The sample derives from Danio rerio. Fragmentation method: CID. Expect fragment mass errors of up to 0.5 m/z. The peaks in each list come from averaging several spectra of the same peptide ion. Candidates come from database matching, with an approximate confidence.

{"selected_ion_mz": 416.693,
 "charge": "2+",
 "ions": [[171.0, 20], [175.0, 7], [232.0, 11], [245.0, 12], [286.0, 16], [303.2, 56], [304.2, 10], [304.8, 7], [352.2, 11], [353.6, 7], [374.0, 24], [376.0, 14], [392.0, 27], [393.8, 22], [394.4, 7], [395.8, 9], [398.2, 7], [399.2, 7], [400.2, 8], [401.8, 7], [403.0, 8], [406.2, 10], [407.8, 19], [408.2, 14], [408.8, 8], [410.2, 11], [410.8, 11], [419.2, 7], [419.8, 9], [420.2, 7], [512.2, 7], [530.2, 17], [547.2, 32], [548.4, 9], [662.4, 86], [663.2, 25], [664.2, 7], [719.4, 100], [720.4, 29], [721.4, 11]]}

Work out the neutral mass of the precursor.
A neutral mass of 831.371 Da follows from (m/z − 1.00728) × 2.

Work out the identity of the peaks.
* 175.0 = y1 +R
* 232.0 = y2 +G
* 303.2 = y3 +A
* 547.2 = y5 +ED
* 662.4 = y6 +D
* 719.4 = y7 +G
* 171.0 = b2 +IG
* 286.0 = b3 +D
* 530.2 = b5 +ED
* 400.2 = y4-H2O
* 512.2 = b5-H2O
* 407.8 = precursor-H2O++
* 720.4 = y7 isotope

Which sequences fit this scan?
IGDEDAGR
Estimated probability: 99%
Other candidates: none in contention

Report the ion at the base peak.
Ion y7 is the peak at m/z 719.4: the last 7 residues (GDEDAGR), charge 1+.

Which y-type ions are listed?
y1, y2, y3, y5, y6 and y7.